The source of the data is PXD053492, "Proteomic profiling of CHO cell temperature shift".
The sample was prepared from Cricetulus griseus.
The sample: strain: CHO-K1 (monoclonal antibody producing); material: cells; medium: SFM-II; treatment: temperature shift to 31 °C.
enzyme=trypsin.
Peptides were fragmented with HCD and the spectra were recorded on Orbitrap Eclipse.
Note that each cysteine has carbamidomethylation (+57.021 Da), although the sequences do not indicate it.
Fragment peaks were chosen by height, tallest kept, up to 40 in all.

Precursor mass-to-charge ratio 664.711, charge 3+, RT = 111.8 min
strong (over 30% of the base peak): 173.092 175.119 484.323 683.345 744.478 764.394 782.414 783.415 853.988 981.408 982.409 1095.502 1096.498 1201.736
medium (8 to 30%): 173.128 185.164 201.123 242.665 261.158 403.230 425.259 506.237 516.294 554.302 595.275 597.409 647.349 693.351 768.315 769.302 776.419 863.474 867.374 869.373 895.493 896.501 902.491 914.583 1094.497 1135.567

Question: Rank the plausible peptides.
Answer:
  TALPGDHVSVTGIFLPVLR - 99%

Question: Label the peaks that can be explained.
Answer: y1 = 175.119 | y4 = 484.323 | y4²⁺ = 242.665 | y5 = 597.409 | y6 = 744.478 | y8 = 914.583 | y11 = 1201.736 | y16²⁺ = 853.988 | b2 = 173.092 | b12 = 1135.567 | int. PGDHV = 506.237

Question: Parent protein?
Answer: DNA replication licensing factor MCM7 (Mcm7, A0A8C2MVH8), residues 264 to 282.

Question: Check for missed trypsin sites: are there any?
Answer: There are none.